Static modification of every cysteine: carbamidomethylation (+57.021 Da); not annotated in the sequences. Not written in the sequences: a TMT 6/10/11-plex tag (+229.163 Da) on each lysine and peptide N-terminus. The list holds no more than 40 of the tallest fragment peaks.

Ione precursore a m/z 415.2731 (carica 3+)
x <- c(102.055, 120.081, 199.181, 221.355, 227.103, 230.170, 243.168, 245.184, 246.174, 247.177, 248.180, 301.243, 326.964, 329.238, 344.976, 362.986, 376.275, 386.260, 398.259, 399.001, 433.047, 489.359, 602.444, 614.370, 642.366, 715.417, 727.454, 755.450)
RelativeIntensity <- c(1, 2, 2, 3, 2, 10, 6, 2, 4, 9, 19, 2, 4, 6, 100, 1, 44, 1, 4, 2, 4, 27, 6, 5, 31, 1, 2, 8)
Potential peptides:
- VSPELLK | very likely, 95%
Mods: only the fixed ones; Precursor error: +1.7 ppm; Bonds covered: 4 of 6; Source protein: Large ribosomal subunit protein uL5 (rplE, A0A6P1ZE47); Species: Oceanidesulfovibrio marinus; Neutral mass: 1242.797 Da
Marked peaks:
102.055 imm E
227.103 PE internal
230.170 intact tag
245.184 y2(2+)
301.243 a1
329.238 b1
376.275 y1
398.259 b2-18
489.359 y2
602.444 y3
614.370 a4
642.366 b4
727.454 a5
755.450 b5

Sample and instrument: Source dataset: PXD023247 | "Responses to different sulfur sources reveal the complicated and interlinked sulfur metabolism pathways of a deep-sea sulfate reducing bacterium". Organism(s): Oceanidesulfovibrio marinus. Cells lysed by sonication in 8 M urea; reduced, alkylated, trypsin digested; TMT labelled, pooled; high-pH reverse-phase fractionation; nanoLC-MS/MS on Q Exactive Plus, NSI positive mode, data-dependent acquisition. Recorded for this sample: run type: fraction series; strain: CS1; material: cells. Protein cleavage by trypsin. Fragmentation: HCD; instrument: Q Exactive Plus.